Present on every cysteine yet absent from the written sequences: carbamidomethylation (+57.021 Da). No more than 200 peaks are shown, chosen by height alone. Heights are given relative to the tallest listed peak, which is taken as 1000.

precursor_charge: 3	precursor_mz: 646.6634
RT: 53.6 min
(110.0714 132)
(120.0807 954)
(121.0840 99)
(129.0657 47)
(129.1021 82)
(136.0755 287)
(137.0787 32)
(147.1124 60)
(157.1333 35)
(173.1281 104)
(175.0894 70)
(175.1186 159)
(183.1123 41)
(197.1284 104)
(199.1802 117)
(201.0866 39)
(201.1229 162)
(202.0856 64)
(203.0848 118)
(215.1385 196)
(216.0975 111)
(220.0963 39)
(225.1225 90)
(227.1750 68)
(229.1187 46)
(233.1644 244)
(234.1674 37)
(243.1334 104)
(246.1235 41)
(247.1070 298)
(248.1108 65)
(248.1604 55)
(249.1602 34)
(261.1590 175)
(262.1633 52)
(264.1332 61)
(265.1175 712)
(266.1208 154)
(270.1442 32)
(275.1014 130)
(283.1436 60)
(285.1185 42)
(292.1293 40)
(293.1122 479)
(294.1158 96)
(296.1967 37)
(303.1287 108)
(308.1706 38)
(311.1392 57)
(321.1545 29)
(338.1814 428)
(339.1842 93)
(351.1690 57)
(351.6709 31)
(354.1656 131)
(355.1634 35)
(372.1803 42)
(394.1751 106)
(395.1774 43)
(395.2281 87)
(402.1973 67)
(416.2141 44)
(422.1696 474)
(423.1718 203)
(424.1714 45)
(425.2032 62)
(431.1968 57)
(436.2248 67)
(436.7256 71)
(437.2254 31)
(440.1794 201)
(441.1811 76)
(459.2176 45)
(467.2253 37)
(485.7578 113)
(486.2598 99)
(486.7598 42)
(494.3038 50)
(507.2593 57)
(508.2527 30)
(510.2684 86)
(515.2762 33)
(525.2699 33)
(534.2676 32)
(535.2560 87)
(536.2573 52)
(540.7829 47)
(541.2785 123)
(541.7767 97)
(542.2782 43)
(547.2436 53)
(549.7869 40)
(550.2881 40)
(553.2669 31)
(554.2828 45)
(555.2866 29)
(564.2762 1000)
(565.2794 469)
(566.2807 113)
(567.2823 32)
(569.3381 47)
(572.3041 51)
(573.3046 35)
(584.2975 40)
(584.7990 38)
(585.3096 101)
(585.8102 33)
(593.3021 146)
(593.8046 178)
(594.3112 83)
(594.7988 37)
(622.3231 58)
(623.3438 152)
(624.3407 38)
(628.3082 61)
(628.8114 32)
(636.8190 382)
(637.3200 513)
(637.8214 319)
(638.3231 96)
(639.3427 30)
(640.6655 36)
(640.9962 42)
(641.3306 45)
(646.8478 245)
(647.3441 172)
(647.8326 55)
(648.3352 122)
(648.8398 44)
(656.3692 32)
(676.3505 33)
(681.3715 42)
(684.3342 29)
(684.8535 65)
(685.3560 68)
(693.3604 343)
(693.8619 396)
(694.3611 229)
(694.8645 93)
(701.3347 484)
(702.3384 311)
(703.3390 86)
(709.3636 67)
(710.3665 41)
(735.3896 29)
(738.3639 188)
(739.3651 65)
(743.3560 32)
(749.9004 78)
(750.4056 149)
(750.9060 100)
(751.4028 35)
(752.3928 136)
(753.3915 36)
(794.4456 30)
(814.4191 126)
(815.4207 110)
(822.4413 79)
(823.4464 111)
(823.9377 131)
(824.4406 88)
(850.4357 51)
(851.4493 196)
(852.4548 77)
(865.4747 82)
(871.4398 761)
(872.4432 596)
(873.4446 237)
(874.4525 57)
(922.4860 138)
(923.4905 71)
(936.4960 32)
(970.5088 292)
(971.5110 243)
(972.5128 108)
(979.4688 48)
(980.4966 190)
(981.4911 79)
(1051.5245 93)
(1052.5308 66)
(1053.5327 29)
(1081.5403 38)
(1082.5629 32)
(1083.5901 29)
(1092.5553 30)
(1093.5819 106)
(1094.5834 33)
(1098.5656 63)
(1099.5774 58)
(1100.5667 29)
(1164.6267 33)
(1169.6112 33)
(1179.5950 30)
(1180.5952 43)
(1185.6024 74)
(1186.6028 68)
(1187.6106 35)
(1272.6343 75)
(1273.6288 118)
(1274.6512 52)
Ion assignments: 175.12 = y(1)+ +R, 338.18 = y(2)+ +Y, 467.23 = y(3)+ +E, 564.28 = y(4)+ +P, 701.33 = y(5)+ +H, 351.17 = y(5)++, 814.42 = y(6)+ +L, 871.44 = y(7)+ +G, 436.22 = y(7)++, 970.51 = y(8)+ +V, 485.76 = y(8)++, 1098.57 = y(9)+ +Q, 549.79 = y(9)++, 1185.60 = y(10)+ +S, 593.30 = y(10)++, 1272.63 = y(11)+ +S, 636.82 = y(11)++, 693.36 = y(12)++ +L, 749.90 = y(13)++ +L, 293.11 = b(2)+ +Q[Deamidated]Y, 440.18 = b(3)+ +F, 553.27 = b(4)+ +L, 321.15 = y(2)-NH3+, 1081.54 = y(9)-NH3+, 540.78 = y(9)-H2O++, 541.28 = y(9)-NH3++, 584.30 = y(10)-H2O++, 628.31 = y(11)-NH3++, 684.85 = y(12)-NH3++, 275.10 = b(2)-H2O+, 422.17 = b(3)-H2O+, 535.26 = b(4)-H2O+, 648.34 = b(5)-H2O+, 265.12 = a(2)+, 525.27 = a(4)+, 173.13 = int(LS-CO), 183.11 = int(LS-H2O), 199.18 = int(LL-CO), 201.12 = int(LS), 216.10 = int(SQ), 227.18 = int(LL), 233.16 = int(FL-CO), 261.16 = int(FL), 283.14 = int(YF-CO), 285.12 = int(SSQ-H2O), 303.13 = int(SSQ), 308.17 = int(GLH), 311.14 = int(YF), 402.20 = int(SSQV), 416.21 = int(LSSQ), 110.07 = H immonium, 120.08 = F immonium, 136.08 = Y immonium, 121.08 = F immonium 13C, 137.08 = Y immonium 13C, 234.17 = int(FL-CO) 13C, 262.16 = int(FL) 13C, 266.12 = a(2)+ 13C, 294.12 = b(2)+ 13C, 339.18 = y(2)+ 13C, 351.67 = y(5)++ 13C, 423.17 = b(3)-H2O+ 13C, 424.17 = b(3)-H2O+ 13C2, 436.73 = y(7)++ 13C, 437.23 = y(7)++ 13C2, 441.18 = b(3)+ 13C, 486.26 = y(8)++ 13C, 486.76 = y(8)++ 13C2, 536.26 = b(4)-H2O+ 13C, 541.78 = y(9)-NH3++ 13C, 542.28 = y(9)-NH3++ 13C2, 550.29 = y(9)++ 13C, 565.28 = y(4)+ 13C, 566.28 = y(4)+ 13C2, 567.28 = y(4)+ 13C3, 584.80 = y(10)-H2O++ 13C, 593.80 = y(10)++ 13C, 594.31 = y(10)++ 13C2, 628.81 = y(11)-NH3++ 13C, 637.32 = y(11)++ 13C, 637.82 = y(11)++ 13C2, 638.32 = y(11)++ 13C3, 685.36 = y(12)-NH3++ 13C, 693.86 = y(12)++ 13C, 694.36 = y(12)++ 13C2, 694.86 = y(12)++ 13C3, 702.34 = y(5)+ 13C, 703.34 = y(5)+ 13C2, 815.42 = y(6)+ 13C, 872.44 = y(7)+ 13C, 873.44 = y(7)+ 13C2, 874.45 = y(7)+ 13C3, 971.51 = y(8)+ 13C, 972.51 = y(8)+ 13C2, 1099.58 = y(9)+ 13C, 1186.60 = y(10)+ 13C, 1187.61 = y(10)+ 13C2
Putative peptide: Q[Deamidated]YFLLSSQVGLHPEYR
Match probability: 0.99
Modifications: deamidation on Q1 | Monoisotopic mass: 1936.9683 Da | Share of listed intensity explained: 69% | Cleavages seen: 14 of 15

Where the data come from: Sample source (organism): Homo sapiens. The digestion used trypsin. Fragmented by HCD.